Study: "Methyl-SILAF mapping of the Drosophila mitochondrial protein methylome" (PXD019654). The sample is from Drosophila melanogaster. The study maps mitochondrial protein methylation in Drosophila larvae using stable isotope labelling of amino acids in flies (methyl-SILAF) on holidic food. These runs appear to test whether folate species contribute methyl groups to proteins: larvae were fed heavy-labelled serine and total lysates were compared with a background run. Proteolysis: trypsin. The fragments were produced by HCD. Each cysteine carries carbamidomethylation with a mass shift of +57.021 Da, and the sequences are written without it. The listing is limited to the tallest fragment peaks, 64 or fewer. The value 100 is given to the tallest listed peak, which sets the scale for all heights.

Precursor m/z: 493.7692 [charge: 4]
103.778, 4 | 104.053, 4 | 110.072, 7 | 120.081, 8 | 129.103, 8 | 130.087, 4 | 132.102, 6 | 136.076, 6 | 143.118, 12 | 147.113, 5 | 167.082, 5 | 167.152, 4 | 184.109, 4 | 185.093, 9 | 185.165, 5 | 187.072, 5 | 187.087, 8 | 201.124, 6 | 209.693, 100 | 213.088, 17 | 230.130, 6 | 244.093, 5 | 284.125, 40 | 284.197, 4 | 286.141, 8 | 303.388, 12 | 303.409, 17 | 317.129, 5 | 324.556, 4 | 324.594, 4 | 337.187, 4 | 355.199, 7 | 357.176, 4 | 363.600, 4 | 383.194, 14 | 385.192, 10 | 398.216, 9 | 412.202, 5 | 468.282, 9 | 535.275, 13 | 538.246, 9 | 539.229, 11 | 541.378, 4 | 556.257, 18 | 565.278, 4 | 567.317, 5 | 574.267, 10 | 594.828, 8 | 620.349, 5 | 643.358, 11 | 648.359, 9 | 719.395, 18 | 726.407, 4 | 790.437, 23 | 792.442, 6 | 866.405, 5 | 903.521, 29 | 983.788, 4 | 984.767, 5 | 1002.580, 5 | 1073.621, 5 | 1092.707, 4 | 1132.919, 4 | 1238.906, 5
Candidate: QMGIGSIPDAVLAALHNHK [99%]
Molecular formula: C86H142N26O25S
Calculated monoisotopic mass: 1971.0360 Da
Precursor error: +5.9 ppm
Cleavages seen: 13 of 18
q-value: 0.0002
Source protein: GM14349p (anon-WO0153538.36, Q9VAC1)
Peptide ends: one end was not made by the enzyme
Order taken from the database: Q1-G3, I4-S6, N17-H18
Labelled peaks: imm M 104.053, imm H 110.072, y1-H2O 129.103, y1-NH3 130.087, y1 147.113, int PDA 284.125, int AVL 284.197, int DAV 286.141, b3 317.129, int GSIP 355.199, int PDAV 383.194, y3 398.216, b4-H2O 412.202, y4 535.275, b6-H2O 556.257, int PDAVLA 567.317, b6 574.267, y11(2+) 594.828, y12(2+) 643.358, y5 648.359, y6 719.395, y7 790.437, y8 903.521, y9 1002.580, y10 1073.621